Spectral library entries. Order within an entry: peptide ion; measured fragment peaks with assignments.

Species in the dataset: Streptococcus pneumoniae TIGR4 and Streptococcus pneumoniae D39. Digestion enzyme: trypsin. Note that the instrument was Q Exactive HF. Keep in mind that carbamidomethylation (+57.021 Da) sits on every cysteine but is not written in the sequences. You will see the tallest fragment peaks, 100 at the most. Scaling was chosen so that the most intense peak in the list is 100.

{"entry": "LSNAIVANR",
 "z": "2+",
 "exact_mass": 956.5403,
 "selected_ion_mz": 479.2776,
 "masses": [86.10, 459.27, 572.36, 360.19, 87.06, 173.13, 175.12, 273.12, 757.42, 201.12, 643.39, 386.20, 158.09, 202.09, 186.09, 315.17, 341.18, 272.14, 343.17, 573.35, 299.17, 442.24, 358.21, 844.45, 297.16, 185.12, 136.08, 155.12, 255.11, 454.27, 213.16, 289.16, 369.18, 70.05, 326.15, 368.19, 827.43, 361.20, 183.11, 141.07, 125.11, 207.11, 284.20, 120.08, 283.10, 221.03, 157.13, 398.24, 653.36, 425.21, 362.20, 740.40, 88.04, 461.26, 128.11, 256.10, 555.32, 298.15, 351.16, 235.11, 72.08, 129.10, 264.14, 121.04, 281.16, 115.05, 271.17],
 "heights": [100, 88, 49, 35, 34, 29, 21, 20, 20, 19, 18, 18, 17, 16, 14, 14, 13, 11, 11, 10, 10, 9, 9, 9, 9, 8, 8, 7, 5, 5, 5, 5, 4, 4, 4, 4, 4, 4, 4, 4, 3, 3, 3, 3, 3, 3, 3, 3, 3, 3, 3, 3, 2, 2, 2, 2, 2, 2, 2, 2, 2, 2, 2, 2, 2, 2, 1],
 "ann": ["immonium L/I", "y4", "", "", "", "a2", "y1", "int(SNA)", "", "b2", "y6", "b4", "y1-NH3", "", "int(NA)", "b3", "", "y2-NH3", "y3-NH3", "", "int(NAI)", "y4-NH3", "a4", "y8", "b3-H2O", "", "", "", "int(SNA-H2O)", "", "int(IV)", "y2", "b4-NH3", "", "", "b4-H2O", "y8-NH3", "", "b2-H2O", "", "", "", "int(AIV)", "", "", "", "", "int(NAIV)", "", "", "", "y7-NH3", "", "", "", "", "y5-NH3", "", "", "", "immonium V", "", "", "", "", "", ""]}
Chance of being right: 99%

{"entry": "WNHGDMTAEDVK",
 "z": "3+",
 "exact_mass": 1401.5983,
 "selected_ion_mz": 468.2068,
 "masses": [246.18, 147.11, 170.07, 368.18, 129.10, 130.08, 561.28, 316.11, 159.09, 237.13, 110.07, 593.20, 132.08, 361.21, 662.34, 104.05, 490.25, 424.15, 310.11, 742.27, 417.17, 252.11, 222.98, 472.23, 145.10, 245.08, 610.23, 175.12, 297.11, 479.16, 173.09, 594.22, 227.07, 101.07, 155.08, 351.76, 644.31, 220.11, 190.07, 134.82, 135.12],
 "heights": [100, 78, 72, 62, 60, 51, 50, 50, 46, 42, 39, 35, 32, 24, 23, 20, 20, 19, 18, 17, 17, 17, 16, 16, 16, 15, 15, 15, 15, 15, 15, 15, 14, 13, 13, 13, 13, 12, 12, 11, 11],
 "ann": ["y2", "y1", "", "", "y1-H2O", "", "y5", "int(AED)", "immonium W", "", "immonium H", "b5-NH3", "", "y3", "y6", "immonium M", "y4", "", "int(HGD)", "", "", "", "", "", "int(TA-CO)", "int(ED)", "b5", "", "b5-NH3²⁺", "", "int(TA)", "", "int(ED-H2O)", "", "int(TA-H2O)", "", "y6-H2O", "", "", "", ""]}
Chance of being right: 99%

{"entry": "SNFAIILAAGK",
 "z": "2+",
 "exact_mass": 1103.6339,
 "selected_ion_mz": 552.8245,
 "masses": [202.08, 346.21, 275.17, 572.38, 459.29, 349.15, 120.08, 185.08, 157.07, 298.21, 375.17, 204.13, 685.46, 86.10, 332.15, 304.13, 227.18, 756.49, 369.25, 411.30, 199.18, 167.05, 115.05, 219.11, 129.10, 174.09, 403.16, 482.34, 147.11, 191.12, 573.37, 420.19, 341.26, 256.16, 376.17, 445.28, 903.58, 340.26, 330.15, 84.08, 161.40, 142.20],
 "heights": [100, 37, 37, 36, 30, 28, 27, 25, 25, 25, 24, 24, 22, 20, 18, 16, 16, 15, 11, 11, 10, 9, 9, 9, 8, 8, 8, 8, 8, 7, 6, 6, 6, 5, 5, 5, 4, 4, 4, 4, 4, 3],
 "ann": ["b2", "y4", "y3", "y6", "y5", "b3", "immonium F", "", "", "int(AII)", "", "y2", "y7", "immonium L/I", "", "", "int(II)", "y8", "int(ILAA)", "", "int(II-CO)", "", "", "int(FA)", "y1-H2O", "a2", "b4-NH3", "", "y1", "int(FA-CO)", "", "b4", "", "int(LAA)", "", "int(FAII)", "y9", "int(IIL)", "", "immonium K-NH3", "", ""]}
Chance of being right: 99%

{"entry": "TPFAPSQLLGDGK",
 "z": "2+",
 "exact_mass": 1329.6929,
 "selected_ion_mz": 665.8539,
 "masses": [914.48, 120.08, 245.13, 171.11, 199.11, 157.13, 185.13, 227.10, 217.13, 346.17, 204.13, 489.27, 316.16, 376.18, 426.23, 417.22, 985.54, 328.17, 711.38, 246.18, 313.15, 129.10, 817.43, 1163.21, 147.11, 110.07, 340.19, 399.21, 602.37, 284.14],
 "heights": [100, 78, 59, 58, 58, 56, 50, 46, 45, 44, 40, 37, 35, 31, 29, 28, 28, 26, 18, 18, 17, 17, 17, 16, 16, 15, 15, 13, 13, 13],
 "ann": ["y9", "immonium F", "int(PF)", "a2", "b2", "", "", "", "int(PF-CO)", "b3", "y2", "y5", "int(PFA)", "y4", "", "b4", "y10", "b3-H2O", "", "", "int(PSQ)", "y1-H2O", "y8", "", "y1", "", "", "b4-H2O", "", ""]}
Chance of being right: 99%